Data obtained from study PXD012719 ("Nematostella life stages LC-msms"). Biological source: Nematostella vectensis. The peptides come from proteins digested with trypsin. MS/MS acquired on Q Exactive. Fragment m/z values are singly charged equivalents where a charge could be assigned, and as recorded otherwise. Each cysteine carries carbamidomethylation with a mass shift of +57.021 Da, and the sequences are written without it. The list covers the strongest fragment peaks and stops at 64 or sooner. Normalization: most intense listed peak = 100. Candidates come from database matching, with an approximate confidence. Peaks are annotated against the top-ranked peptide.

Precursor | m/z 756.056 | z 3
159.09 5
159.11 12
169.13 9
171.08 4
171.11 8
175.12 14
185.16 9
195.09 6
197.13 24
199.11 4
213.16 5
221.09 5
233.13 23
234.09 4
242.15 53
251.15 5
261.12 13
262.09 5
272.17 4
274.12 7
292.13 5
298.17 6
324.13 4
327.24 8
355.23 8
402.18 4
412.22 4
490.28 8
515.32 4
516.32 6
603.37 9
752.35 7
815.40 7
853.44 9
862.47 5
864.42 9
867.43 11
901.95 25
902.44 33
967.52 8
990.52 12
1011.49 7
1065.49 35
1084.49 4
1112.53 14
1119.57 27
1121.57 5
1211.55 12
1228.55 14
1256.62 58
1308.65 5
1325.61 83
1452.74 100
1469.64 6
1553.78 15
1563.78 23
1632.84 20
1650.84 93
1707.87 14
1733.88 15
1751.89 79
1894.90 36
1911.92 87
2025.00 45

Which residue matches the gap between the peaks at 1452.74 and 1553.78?
The spacing comes out at 101.04. That corresponds to threonine (T), residue mass 101.05.

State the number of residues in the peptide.
It has 20 residues.

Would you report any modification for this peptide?
No, none.

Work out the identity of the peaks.
175.12,y(1)
490.28,y(4)
603.37,y(5)
862.47,y(7)
990.52,y(8)
1119.57,y(9)
1256.62,y(10)
1452.74,y(12)
1553.78,y(13)
1650.84,y(14)
1751.89,y(15)
1911.92,y(16)
2025.00,y(17)
242.15,b(3)
355.23,b(4)
1632.84,y(14)-H2O
1733.88,y(15)-H2O
1894.90,y(16)-NH3
327.24,a(4)
169.13,int(PV-CO)
171.11,int(AV)
185.16,int(VI-CO)
197.13,int(PV)
199.11,int(TP)
213.16,int(VI)
234.09,int(CT-CO)
262.09,int(CT)
274.12,int(IC)
298.17,int(TPV)

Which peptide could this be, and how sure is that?
AAVICTPTPVHEQCVLMALR, probability 99%

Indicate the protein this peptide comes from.
Inositol 2-dehydrogenase (NEMVEDRAFT_v1g169715, A7SEM4), residues 74 to 93.

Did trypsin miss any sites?
There are none.